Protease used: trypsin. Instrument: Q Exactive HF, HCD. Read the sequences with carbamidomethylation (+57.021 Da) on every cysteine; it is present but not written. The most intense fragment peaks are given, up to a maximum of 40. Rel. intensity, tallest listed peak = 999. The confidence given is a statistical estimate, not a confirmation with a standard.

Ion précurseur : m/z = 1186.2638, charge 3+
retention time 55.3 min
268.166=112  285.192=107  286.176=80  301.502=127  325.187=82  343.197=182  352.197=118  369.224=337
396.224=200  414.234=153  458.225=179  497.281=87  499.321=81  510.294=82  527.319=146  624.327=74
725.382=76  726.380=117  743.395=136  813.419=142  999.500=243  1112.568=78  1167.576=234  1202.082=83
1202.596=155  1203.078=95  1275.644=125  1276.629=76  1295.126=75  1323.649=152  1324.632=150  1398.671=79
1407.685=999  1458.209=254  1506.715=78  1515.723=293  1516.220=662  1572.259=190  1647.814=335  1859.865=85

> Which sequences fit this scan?
ALTQLDTPAGSVSGATARPDGSVEYLWSSAAQPPR
Confidence: very high

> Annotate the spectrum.
1407.685 is y28^2, 1516.220 is y30^2 13C, 369.224 is y3, 1647.814 is y15, 1515.723 is y30^2, 1458.209 is y29^2, 999.500 is y9, 396.224 is b4-18, 1572.259 is y31^2, 343.197 is internal LTQ, 458.225 is internal TQLD, 414.234 is b4, 1323.649 is y26^2, 527.319 is b5, 813.419 is y8, 743.395 is b7, 1275.644 is y11, 352.197 is y3-17, 726.380 is y7, 268.166 is b3-18, 497.281 is y4, 1859.865 is y17, 1202.082 is y23^2, 325.187 is internal LTQ-18, 510.294 is b5-17, 499.321 is a5, 286.176 is b3, 1398.671 is y28-18^2, 1506.715 is y30-18^2, 1112.568 is y10, 725.382 is b7-18, 1295.126 is y25^2, 624.327 is b6-18

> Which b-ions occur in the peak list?
b3, b4, b5 and b7.

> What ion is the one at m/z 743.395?
The ion b7 accounts for m/z 743.395: the first 7 residues (ALTQLDT), charge 1+.

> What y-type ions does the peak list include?
y3, y4, y7, y8, y9, y10, y11, y15, y17, y23, y25, y26, y28, y29, y30 and y31.

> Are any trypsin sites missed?
Zero.